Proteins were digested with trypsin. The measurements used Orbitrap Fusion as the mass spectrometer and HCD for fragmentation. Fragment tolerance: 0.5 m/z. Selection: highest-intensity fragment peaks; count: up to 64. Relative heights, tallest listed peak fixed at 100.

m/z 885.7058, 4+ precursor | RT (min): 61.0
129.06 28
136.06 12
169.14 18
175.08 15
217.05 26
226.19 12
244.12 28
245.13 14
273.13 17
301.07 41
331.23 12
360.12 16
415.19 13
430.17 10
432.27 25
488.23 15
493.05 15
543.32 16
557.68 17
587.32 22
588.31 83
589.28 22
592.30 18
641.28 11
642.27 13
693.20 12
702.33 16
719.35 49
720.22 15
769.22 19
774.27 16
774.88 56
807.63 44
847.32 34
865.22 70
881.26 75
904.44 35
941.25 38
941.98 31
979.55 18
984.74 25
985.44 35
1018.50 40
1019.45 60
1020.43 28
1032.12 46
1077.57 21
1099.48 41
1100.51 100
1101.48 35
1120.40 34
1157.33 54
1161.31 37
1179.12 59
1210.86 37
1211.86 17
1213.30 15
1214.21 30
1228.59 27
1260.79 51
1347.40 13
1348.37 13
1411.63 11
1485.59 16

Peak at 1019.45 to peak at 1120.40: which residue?
It works out to 100.95, which fits threonine (T) (residue mass 101.05).

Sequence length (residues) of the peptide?
32 residues long.

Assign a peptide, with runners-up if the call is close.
{"LMDKVENGNIILHTNRTLEEVTGDQMGVTGVR": "99%"}

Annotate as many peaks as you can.
y1 +R	175.08
y3 +GV	331.23
y4 +T	432.27
y6 +GV	588.31
y7 +M	719.35
y8 +Q	847.32
y10 +GD	1019.45
y11 +T	1120.40
y20²⁺	1100.51
y21²⁺ +L	1157.33
y25³⁺	904.44
y28³⁺ +VEN	1018.50
y30³⁺ +DK	1099.48
b3 +LMD	360.12
b4 +K	488.23
b5 +V	587.32
b10²⁺	557.68
b20²⁺	1161.31
b21²⁺ +V	1210.86
b21³⁺	807.63
b24²⁺ +TGD	1347.40
b25²⁺ +Q	1411.63
b25³⁺	941.25
y4-NH3	415.19
y7-NH3	702.33
a2	217.05
y19²⁺ or b18²⁺	1032.12
precursor-H2O⁴⁺	881.26
y6 iso1	589.28
y7 iso1	720.22
y10 iso1	1020.43

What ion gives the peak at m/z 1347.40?
Peak m/z 1347.40 -> b24²⁺: the first 24 residues (LMDKVENGNIILHTNRTLEEVTGD), charge 2+.